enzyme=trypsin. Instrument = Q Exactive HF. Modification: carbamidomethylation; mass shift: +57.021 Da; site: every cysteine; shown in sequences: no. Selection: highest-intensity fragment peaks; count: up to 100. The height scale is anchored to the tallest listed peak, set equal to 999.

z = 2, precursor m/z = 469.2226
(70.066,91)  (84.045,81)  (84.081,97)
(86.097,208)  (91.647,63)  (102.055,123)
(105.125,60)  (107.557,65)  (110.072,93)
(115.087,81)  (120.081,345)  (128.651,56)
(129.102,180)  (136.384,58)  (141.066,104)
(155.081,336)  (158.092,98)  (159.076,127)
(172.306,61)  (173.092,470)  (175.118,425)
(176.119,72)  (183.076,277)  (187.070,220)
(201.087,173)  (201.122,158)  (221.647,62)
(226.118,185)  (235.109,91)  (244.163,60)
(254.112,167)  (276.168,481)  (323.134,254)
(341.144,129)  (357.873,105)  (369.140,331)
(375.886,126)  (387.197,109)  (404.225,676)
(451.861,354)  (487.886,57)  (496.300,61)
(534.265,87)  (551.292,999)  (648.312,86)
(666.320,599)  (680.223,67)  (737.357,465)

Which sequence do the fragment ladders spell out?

A neutral mass of 936.431 Da follows from the precursor at m/z 469.2226 with charge 2+.

y series, read from the C-terminus, beginning at water plus a proton (19.018):
y1 175.118: +156.100 = R
y2 276.168: +101.050 = T
y3 404.225: +128.057 = Q
y4 551.292: +147.067 = F
y5 666.320: +115.028 = D
y6 737.357: +71.037 = A
From: last y ion; to: whole peptide (MH+); difference: 200.08 = possibly A + E

Partial sequence: [200.08 Da]ADFQTR.

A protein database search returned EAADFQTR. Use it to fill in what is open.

EA accounts for the 200.08 gap (calc. 200.080).
Total: 936.430 Da calculated, 936.431 Da from the precursor.

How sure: 99%
Fragment matches:
| m/z | ion |
|---|---|
| 84.045 | imm. E-H2O |
| 102.055 | a1 |
| 120.081 | imm. F |
| 158.092 | y1-NH3 |
| 159.076 | internal AD-CO |
| 173.092 | a2 |
| 175.118 | y1 |
| 183.076 | b2-H2O |
| 187.070 | internal AD |
| 201.087 | b2 |
| 254.112 | b3-H2O |
| 276.168 | y2 |
| 369.140 | b4-H2O |
| 387.197 | y3-NH3 |
| 404.225 | y3 |
| 534.265 | y4-NH3 |
| 551.292 | y4 |
| 648.312 | y5-H2O |
| 666.320 | y5 |
| 737.357 | y6 |